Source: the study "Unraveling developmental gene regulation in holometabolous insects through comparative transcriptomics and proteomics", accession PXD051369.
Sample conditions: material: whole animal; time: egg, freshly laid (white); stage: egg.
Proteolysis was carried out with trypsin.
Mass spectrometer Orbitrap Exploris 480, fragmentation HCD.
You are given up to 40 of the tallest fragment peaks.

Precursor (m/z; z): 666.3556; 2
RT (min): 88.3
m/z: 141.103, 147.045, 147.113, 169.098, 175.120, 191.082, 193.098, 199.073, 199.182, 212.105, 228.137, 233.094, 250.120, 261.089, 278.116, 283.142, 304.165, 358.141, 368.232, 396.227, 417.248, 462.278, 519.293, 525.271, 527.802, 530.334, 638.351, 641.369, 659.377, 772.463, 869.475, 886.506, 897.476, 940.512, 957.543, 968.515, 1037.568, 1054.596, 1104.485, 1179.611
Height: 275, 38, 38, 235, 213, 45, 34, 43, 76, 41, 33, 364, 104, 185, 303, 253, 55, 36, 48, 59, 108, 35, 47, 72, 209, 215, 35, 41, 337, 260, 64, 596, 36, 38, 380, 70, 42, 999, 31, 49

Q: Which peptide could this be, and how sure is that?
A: YNPANLEILER
Confidence: confident

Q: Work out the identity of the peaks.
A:
mz,ion
175.120,y1+
304.165,y2+
417.248,y3+
530.334,y4+
659.377,y5+
772.463,y6+
886.506,y7+
957.543,y8+
1054.596,y9+
527.802,y9++
278.116,b2+
641.369,y5-H2O+
869.475,y7-NH3+
940.512,y8-NH3+
1037.568,y9-NH3+
519.293,y9-NH3++
261.089,b2-NH3+
358.141,b3-NH3+
250.120,a2+
141.103,PA-CO internal
169.098,PA internal
212.105,NP internal
228.137,NL internal
283.142,NPA internal
396.227,PANL internal
525.271,PANLE internal
638.351,PANLEI internal

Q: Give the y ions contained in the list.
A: y1, y2, y3, y4, y5, y6, y7, y8 and y9.